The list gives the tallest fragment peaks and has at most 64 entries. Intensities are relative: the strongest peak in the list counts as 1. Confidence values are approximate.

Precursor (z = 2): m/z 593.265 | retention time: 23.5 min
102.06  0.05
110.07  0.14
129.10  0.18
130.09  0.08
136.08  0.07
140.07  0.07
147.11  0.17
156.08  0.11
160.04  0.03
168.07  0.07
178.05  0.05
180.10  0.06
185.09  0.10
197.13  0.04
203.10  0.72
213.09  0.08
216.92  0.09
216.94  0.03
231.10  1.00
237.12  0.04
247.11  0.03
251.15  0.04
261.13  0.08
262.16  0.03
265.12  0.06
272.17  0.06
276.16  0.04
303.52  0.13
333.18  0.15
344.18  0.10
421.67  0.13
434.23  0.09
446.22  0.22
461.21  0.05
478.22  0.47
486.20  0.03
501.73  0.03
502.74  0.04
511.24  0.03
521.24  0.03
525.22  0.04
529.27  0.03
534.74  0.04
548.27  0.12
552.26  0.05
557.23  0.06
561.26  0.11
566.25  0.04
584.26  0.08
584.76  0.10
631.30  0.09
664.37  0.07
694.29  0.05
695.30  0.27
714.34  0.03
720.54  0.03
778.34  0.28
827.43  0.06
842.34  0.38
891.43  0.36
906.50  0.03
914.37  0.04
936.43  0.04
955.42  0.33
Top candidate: TELM[+15.9949]M[+15.9949]NTGEK (prob. 99%)
PTMs: oxidation on M4 and oxidation on M5; Molecular formula: C46H80N12O20S2; Calculated mass: 1184.5053 Da; Explained intensity: 73%; Bonds covered: 8 of 9; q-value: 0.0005; Order taken from the database: T1-E2
Interpreted peaks: 231.10 -> b2; 203.10 -> a2; 478.22 -> y8 2+; 842.34 -> y7; 891.43 -> y8-CH4SO; 955.42 -> y8; 778.34 -> y7-CH4SO; 695.30 -> y6; 446.22 -> y8-CH4SO 2+; 129.10 -> y1-H2O; 147.11 -> y1; 333.18 -> y3; 421.67 -> y7 2+; 548.27 -> y5; 561.26 -> p-CH4SO 2+; 584.76 -> p-H2O 2+ isotope; 344.18 -> b3; 631.30 -> y6-CH4SO; 434.23 -> y4; 584.26 -> p-H2O 2+; 130.09 -> y1-NH3; 213.09 -> b2-H2O; 261.13 -> int(LM[+15.9949]); 102.06 -> immonium E; 276.16 -> y2

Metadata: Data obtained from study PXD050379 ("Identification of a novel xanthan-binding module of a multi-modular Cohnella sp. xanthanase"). Source species: Cohnella sp. The enzyme used for digestion was trypsin. Instrument: Q Exactive HF, HCD.